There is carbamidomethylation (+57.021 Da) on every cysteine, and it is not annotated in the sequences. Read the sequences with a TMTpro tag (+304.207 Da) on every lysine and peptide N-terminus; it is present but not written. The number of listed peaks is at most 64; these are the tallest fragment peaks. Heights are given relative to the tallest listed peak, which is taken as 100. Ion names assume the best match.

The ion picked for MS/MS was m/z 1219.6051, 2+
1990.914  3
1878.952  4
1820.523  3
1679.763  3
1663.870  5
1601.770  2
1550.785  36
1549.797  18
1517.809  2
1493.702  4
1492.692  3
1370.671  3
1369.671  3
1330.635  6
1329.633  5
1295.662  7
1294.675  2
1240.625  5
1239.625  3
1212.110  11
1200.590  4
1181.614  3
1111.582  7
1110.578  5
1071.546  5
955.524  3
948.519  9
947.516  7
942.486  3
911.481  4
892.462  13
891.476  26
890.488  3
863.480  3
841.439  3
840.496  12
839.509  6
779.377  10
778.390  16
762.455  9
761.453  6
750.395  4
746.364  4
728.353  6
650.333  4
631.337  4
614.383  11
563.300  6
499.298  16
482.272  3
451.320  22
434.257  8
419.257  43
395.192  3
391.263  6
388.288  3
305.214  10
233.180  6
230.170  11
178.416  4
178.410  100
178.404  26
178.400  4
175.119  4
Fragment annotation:
y1	451.320
y2	614.383
y3	761.453
y4	890.488
y5	947.516
y6	1110.578
y7	1239.625
b1	419.257
b3	631.337
b4	728.353
b5	841.439
b6	942.486
a1	391.263
cleaved tag	305.214
y6 iso1	1111.582
y7 iso1	1240.625
Proposed peptide: NPDD(-h2o)ITQEEYGEFYK
Estimated probability: 60%
Competing matches: NPDDIT(-h2o)QEEYGEFYK 15%; NPDDITQE(-h2o)EYGEFYK 5%; something unlisted 20%
From protein: Heat shock protein HSP 90-beta (HSP90AB1, P08238)
Location: 292-306
Taxon: Homo sapiens
Measured neutral mass: 2437.196 Da

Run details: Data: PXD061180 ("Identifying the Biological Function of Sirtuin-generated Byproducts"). Source organism: Homo sapiens. Sample conditions: strain: HCT116; material: cell lysate; extract: soluble fraction after 48-58 °C heat gradient; multiplexed treatments: water control, O-acetyl-ADP-ribose, ADP-ribose, nicotinamide, NAD, AMP (1 mM each). Protease: trypsin. Mass spectrometer: Orbitrap Fusion Lumos. Fragmentation method: HCD.